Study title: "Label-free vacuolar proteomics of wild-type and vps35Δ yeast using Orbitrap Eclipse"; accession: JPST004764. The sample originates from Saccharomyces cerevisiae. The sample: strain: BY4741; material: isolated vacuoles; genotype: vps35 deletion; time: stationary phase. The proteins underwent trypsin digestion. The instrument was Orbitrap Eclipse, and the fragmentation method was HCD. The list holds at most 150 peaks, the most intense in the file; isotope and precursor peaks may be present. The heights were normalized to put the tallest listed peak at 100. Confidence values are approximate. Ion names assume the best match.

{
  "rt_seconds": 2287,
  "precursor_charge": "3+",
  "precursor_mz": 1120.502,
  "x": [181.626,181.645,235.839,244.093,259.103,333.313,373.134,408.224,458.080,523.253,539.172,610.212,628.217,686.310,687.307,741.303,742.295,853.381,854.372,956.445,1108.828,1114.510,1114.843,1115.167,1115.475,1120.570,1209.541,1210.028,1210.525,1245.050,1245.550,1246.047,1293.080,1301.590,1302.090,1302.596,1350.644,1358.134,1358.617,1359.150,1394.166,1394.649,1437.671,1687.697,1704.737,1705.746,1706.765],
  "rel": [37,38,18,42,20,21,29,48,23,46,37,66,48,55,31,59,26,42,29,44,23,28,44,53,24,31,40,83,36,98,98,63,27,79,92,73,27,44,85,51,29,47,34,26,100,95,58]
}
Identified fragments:
- 408.22: y3 +NFK
- 523.25: y4 +D
- 686.31: y5 +Y
- 956.45: y8 +NGV
- 1704.74: y15
- 1209.54: y21++
- 1245.05: y22++ +A
- 1301.59: y23++ +L
- 1358.13: y24++ +L
- 244.09: b2 +QD
- 373.13: b3 +E
- 1293.08: y23-NH3++
- 628.22: b6-NH3
- 741.30: b7-NH3
- 1114.51: p-H2O+++
- 687.31: y5 M+1
- 1114.84: p-H2O+++ M+1
- 1245.55: y22++ M+1
- 1246.05: y22++ M+2
- 1302.09: y23++ M+1
- 1302.60: y23++ M+2
- 1705.75: y15 M+1
Likeliest peptide: QDENSALLANNENNKPSYTGNENGVYDNFK
Estimated probability: 90%
Chemical formula: C141H211N41O55; Calculated mass: 3358.4974 Da; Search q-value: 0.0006; Protein: Calcium-transporting ATPase 2 (PMC1, P38929); Residues: 4-33; Neutral mass: 3358.484 Da; Residues whose order the peaks leave open: Q1-D2, N4-A6, N10-K15, P16-E22, N23-V25, N28-K30